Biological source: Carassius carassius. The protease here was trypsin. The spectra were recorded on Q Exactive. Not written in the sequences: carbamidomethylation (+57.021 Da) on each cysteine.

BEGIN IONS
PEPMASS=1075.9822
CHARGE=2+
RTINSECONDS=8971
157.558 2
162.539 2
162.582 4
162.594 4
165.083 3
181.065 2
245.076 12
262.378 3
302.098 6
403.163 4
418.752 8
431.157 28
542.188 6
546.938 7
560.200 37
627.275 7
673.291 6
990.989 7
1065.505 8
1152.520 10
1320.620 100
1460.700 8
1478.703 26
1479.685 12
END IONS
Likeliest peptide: [Gln->pyro-Glu]-QFGDEIGTPASTGFEYSSFK (90%)
PTMs: cyclisation to pyroglutamate on the N-terminus
Monoisotopic mass: 2149.9480 Da
Error: +0.8 ppm
Intensity explained: 80%
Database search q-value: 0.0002
Observed mass: 2149.950 Da
Residues the ladder does not order: Q1-D4, G7-T8, P9-A10, T12-K20
Peak annotations: 1065.505: y9, 1152.520: y10, 1320.620: y12, 1478.703: y14, 431.157: b4, 560.200: b5, 673.291: b6, 1460.700: y14-H2O, 542.188: b5-H2O, 403.163: a4, 245.076: internal DE, 302.098: internal GDE